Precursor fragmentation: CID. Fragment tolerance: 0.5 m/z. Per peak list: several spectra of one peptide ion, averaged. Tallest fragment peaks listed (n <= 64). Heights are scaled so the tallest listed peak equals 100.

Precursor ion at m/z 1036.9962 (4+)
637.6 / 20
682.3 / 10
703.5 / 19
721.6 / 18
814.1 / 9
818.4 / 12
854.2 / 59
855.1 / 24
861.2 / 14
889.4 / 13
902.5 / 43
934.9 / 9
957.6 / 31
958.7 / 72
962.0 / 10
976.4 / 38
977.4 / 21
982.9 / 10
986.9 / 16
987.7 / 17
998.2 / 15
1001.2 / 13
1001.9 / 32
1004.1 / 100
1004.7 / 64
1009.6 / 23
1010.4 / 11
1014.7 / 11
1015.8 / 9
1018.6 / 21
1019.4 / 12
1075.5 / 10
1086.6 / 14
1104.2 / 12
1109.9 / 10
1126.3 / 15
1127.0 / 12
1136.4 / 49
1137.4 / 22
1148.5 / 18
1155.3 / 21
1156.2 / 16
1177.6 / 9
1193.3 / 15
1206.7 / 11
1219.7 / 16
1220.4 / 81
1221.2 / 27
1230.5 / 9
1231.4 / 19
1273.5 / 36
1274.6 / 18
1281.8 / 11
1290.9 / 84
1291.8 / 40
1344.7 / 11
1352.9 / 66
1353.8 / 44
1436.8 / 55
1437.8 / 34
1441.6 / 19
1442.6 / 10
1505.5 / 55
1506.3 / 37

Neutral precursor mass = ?
The m/z less the proton mass (1.00728), all multiplied by 4, is 4143.956 Da.

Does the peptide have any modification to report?
Yes. Modification entry: carbamidomethylation on C13.

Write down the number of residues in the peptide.
40 amino acid residues.

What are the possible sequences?
AETHQDSPQAAPC[Carbamidomethyl]TAPAGHREPEPPAPAPTVSADSELNLK
Probability correct: 99%

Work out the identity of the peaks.
682.3 b6 | 703.5 y6 | 721.6 y14^2 | 818.4 y7 | 889.4 y8 | 976.4 y9 | 977.4 y9 isotope | 1004.1 y29^3 | 1075.5 y10 | 1109.9 y21^2 or b33^3 | 1126.3 y33^3 | 1136.4 b11 | 1137.4 b11 isotope | 1155.3 b22^2 or y34^3 | 1206.7 y23^2 | 1220.4 b23^2 or b36^3 | 1273.5 y12 | 1274.6 y12 isotope | 1290.9 y25^2 | 1344.7 y13 | 1352.9 b26^2 | 1436.8 b28^2 | 1441.6 y14 | 1442.6 y14 isotope | 1505.5 y29^2

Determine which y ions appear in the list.
y6, y7, y8, y9, y10, y12, y13, y14, y23, y25, y29 and y33.

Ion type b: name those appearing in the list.
b6, b11, b26 and b28.

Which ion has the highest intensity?
The peak at m/z 1004.1 belongs to y29^3, i.e. the last 29 residues (PCTAPAGHREPEPPAPAPTVSADSELNLK), charge 3+.

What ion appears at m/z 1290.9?
m/z 1290.9, ion y25^2, the last 25 residues (PAGHREPEPPAPAPTVSADSELNLK), charge 2+.